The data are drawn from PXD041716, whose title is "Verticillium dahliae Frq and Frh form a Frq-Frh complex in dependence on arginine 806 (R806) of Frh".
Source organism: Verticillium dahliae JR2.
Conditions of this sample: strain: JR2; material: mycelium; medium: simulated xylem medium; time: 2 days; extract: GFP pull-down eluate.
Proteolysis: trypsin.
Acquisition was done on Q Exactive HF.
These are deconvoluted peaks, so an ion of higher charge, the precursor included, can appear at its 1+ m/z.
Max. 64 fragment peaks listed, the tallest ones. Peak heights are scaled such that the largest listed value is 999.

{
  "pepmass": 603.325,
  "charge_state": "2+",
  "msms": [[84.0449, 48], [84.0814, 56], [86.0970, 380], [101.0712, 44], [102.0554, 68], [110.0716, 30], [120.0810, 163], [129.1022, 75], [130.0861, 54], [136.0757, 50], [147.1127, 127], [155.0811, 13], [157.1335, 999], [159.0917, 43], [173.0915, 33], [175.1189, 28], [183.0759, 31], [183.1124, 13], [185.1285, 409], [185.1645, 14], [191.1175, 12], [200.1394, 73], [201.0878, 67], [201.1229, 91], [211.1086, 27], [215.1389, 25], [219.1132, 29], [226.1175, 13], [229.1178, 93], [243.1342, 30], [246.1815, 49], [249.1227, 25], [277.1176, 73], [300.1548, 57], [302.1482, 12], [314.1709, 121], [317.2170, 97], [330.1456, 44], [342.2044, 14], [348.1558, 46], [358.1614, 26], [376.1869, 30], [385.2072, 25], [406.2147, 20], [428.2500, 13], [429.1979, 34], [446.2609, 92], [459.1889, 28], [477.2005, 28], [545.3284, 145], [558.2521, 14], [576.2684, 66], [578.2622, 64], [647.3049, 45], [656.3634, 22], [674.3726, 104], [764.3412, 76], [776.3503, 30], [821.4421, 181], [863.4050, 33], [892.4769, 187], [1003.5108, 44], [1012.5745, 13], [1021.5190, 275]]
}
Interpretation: AIEAFEVEAVK - confident
Modifications: none; Molecular formula: C55H88N12O18; Theoretical neutral mass: 1204.6340 Da; Matched intensity: 86%; Bond coverage: 9 of 10; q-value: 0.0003; Precursor neutral mass: 1204.635 Da
Fragment matches: 157.1335 (a2) | 185.1285 (b2) | 86.0970 (imm(L/I)) | 1021.5190 (y9) | 892.4769 (y8) | 821.4421 (y7) | 120.0810 (imm(F)) | 545.3284 (y5) | 147.1127 (y1) | 314.1709 (b3) | 674.3726 (y6) | 317.2170 (y3) | 229.1178 (internal EV) | 446.2609 (y4) | 201.1229 (internal EV-CO) | 129.1022 (y1-H2O) | 277.1176 (internal FE) | 102.0554 (imm(E)) | 201.0878 (internal EA) | 300.1548 (internal VEA) | 84.0814 (imm(K-NH3)) | 130.0861 (y1-NH3) | 246.1815 (y2) | 84.0449 (imm(E-H2O)) | 348.1558 (internal EAF) | 1003.5108 (y9-H2O) | 330.1456 (internal EAF-H2O) | 429.1979 (internal EVEA) | 173.0915 (internal EA-CO) | 183.0759 (internal EA-H2O) | 243.1342 (internal IE) | 376.1869 (internal FEV) | 219.1132 (internal AF) | 477.2005 (internal EAFE) | 211.1086 (internal EV-H2O) | 358.1614 (internal EVE) | 385.2072 (b4) | 249.1227 (internal FE-CO) | 215.1389 (internal IE-CO) | 656.3634 (y6-H2O) | 428.2500 (y4-H2O) | 191.1175 (internal AF-CO)